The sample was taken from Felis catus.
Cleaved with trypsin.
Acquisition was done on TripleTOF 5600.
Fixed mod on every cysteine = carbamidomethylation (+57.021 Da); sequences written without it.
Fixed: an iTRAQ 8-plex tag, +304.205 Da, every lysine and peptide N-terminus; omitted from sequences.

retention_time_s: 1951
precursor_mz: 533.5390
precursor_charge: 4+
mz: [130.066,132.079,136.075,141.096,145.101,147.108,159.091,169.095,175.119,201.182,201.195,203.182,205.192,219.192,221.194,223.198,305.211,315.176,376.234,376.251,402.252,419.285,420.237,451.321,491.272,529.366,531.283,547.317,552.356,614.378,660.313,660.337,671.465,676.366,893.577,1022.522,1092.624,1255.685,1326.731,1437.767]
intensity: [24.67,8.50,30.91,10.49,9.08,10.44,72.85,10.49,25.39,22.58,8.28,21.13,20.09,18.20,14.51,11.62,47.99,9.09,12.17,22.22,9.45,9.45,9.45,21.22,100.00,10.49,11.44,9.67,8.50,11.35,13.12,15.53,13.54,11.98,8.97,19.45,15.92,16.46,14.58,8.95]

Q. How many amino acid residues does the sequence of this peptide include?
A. Residue count: 12.

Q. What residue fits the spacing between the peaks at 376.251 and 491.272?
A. The interval measures 115.021 and matches aspartate (D), residue mass 115.027.

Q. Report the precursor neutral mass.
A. First m/z − 1.00728, then × 4: 2130.127 Da.

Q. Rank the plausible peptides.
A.
- ADWQAYKEEINR 99%

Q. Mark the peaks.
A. 136.075 (Y immonium), 159.091 (W immonium), 175.119 (y1), 305.211 (whole tag), 376.251 (b1), 402.252 (y3), 491.272 (b2), 531.283 (y4), 660.337 (y5), 1092.624 (y6), 1255.685 (y7), 1326.731 (y8), 1437.767 (y9-NH3)

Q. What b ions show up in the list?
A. b1 and b2.